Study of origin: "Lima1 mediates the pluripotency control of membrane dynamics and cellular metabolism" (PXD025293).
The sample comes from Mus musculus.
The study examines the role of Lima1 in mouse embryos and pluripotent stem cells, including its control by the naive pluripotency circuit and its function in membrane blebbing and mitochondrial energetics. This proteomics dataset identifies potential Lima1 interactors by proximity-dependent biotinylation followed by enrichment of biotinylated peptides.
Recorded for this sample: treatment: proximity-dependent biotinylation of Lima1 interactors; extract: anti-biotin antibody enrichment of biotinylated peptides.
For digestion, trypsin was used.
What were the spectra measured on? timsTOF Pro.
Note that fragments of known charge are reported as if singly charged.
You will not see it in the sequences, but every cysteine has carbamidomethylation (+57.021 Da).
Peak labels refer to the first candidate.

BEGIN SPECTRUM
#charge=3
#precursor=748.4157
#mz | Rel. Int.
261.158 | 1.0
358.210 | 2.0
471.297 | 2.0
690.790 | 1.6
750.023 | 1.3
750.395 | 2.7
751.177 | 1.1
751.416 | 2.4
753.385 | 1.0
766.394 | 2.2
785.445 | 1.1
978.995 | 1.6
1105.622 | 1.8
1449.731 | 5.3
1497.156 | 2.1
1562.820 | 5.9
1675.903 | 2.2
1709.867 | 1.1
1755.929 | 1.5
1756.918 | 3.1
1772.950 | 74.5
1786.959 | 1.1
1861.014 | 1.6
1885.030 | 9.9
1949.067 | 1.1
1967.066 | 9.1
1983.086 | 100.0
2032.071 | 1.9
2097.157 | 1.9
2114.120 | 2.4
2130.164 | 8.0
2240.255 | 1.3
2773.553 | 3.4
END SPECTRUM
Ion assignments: 261.16 (b(2)), 358.21 (b(3)), 471.30 (b(4)), 766.39 (y(8)), 1449.73 (y(14)), 1562.82 (y(15)), 1675.90 (y(16)), 1755.93 (y(17)-NH3), 1756.92 (y(17)-NH3 isotope), 1772.95 (y(17)), 1983.09 (y(19)), 2097.16 (b(20)), 2130.16 (y(20))
Top candidate: LFPLPLLYVGNHISGLSSTSK (0.90)
PTMs: none
Molecular formula: C105H167N25O29
Calculated monoisotopic mass: 2242.2362 Da
Precursor error: -4.8 ppm
Bond coverage: 9 of 20
Protein: Nucleotide sugar transporter SLC35D2 (Slc35d2, Q762D5)
Protein positions: 82-102
Measured neutral mass: 2242.225 Da